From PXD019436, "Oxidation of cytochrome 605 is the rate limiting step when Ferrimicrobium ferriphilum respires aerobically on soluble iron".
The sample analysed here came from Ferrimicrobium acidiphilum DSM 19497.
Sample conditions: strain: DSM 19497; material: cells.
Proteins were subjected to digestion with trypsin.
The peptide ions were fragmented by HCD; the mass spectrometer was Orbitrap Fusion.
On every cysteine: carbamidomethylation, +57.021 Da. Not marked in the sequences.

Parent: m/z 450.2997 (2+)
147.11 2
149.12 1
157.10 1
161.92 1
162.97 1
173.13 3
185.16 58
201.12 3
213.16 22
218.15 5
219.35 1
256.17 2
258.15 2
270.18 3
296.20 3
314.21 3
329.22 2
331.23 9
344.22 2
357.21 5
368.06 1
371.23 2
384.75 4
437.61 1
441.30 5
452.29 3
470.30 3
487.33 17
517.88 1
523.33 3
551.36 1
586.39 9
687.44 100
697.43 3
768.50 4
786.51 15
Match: IVTVGVLAK [0.99]
Modified residues: none
Formula: C42H78N10O11
Mass error: -0.3 ppm
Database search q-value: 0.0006
Taxon: Ferrimicrobium acidiphilum
Precursor neutral mass: 898.585 Da
Specificity: one end was not made by the enzyme
Order not fixed by the main ion series: none
Ions assigned:
147.11 2 y1
149.12 1 ?
157.10 1 ?
161.92 1 ?
162.97 1 ?
173.13 3 ?
185.16 58 a2
201.12 3 y2-NH3
213.16 22 b2
218.15 5 y2
219.35 1 ?
256.17 2 int(VGV)
258.15 2 int(TVG)
270.18 3 int(GVL)
296.20 3 b3-H2O
314.21 3 b3
329.22 2 ?
331.23 9 y3
344.22 2 y7²⁺
357.21 5 int(VTVG)
368.06 1 ?
371.23 2 ?
384.75 4 y8-H2O²⁺
437.61 1 ?
441.30 5 parent-H2O²⁺
452.29 3 b5-H2O
470.30 3 b5
487.33 17 y5
517.88 1 ?
523.33 3 ?
551.36 1 b6-H2O
586.39 9 y6
687.44 100 y7
697.43 3 ?
768.50 4 y8-H2O
786.51 15 y8